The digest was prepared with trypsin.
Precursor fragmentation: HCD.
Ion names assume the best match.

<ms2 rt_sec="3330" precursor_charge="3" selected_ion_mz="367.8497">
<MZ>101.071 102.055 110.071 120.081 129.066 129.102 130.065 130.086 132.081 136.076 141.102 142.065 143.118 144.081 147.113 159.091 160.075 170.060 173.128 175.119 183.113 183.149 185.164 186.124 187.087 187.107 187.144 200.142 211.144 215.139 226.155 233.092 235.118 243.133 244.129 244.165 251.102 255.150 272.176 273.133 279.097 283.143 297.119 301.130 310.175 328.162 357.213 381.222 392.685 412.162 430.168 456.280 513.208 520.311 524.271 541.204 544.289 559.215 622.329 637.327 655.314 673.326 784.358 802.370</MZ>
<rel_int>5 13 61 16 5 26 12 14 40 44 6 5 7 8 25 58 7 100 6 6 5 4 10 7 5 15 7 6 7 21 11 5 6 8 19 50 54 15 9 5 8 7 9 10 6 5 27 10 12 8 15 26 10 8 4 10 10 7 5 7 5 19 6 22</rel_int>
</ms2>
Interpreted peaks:
110.07,Imm-H
159.09,Imm-W
244.17,y2
136.08,Imm-Y
129.10,y1-H2O
147.11,y1
802.37,y6
673.33,y5
430.17,int EYH
130.09,y1-NH3
102.06,Imm-E
392.69,y6-H2O^2
226.16,y2-H2O
544.29,y4
381.22,y3
272.18,a2
412.16,int EYH-H2O
559.22,int EEYH
784.36,y6-H2O
328.16,y5-H2O^2
655.31,y5-H2O
First choice: WLEEYHPK
Match confidence: very strong, 99%
Modifications: none
Elemental formula: C53H72N12O14
Calculated mass: 1100.5291 Da
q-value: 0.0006
Neutral mass: 1100.527 Da
Termini: one end was not made by the enzyme
Order taken from the database: W1-L2